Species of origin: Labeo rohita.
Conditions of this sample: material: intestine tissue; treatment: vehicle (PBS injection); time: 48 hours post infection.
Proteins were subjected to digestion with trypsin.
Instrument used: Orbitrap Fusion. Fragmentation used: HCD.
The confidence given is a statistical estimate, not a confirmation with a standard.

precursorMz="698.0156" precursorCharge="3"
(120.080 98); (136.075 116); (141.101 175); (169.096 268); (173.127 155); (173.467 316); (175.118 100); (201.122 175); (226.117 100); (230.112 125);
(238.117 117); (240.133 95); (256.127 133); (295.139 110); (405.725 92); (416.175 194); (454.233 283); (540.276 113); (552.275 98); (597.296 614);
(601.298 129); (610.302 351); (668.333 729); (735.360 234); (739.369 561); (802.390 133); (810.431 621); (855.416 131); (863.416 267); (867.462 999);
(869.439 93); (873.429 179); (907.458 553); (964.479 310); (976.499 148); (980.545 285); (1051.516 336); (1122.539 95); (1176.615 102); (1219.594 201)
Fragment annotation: 175.118 = y1 +R, 540.276 = y4 +TYT, 597.296 = y5 +G, 668.333 = y6 +A, 739.369 = y7 +A, 907.458 = y9 +PA, 454.233 = y9(2+), 964.479 = y10 +G, 1051.516 = y11 +S, 1122.539 = y12 +A, 1219.594 = y13 +P, 610.302 = y13(2+), 201.122 = b2 +LS, 802.390 = b9, 873.429 = b10 +A, 601.298 = y13-18(2+), 855.416 = b10-18, 173.127 = a2, 141.101 = internal-AP-28, 169.096 = internal-AP, 226.117 = internal-GAP, 230.112 = internal-AGT, 238.117 = internal-PAS-18, 240.133 = internal-APA, 256.127 = internal-PAS, 136.075 = Y immonium
What it could be:
1. LSSAETGVGAPASGPAAAGTYTR, very strong, 99%
PTMs: none; Calculated mass: 2091.0233 Da; Precursor error: +0.8 ppm; Share of listed intensity explained: 63%; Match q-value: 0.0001; Order not fixed by the main ion series: L1-S2, S3-G9, P15-A16, T20-T22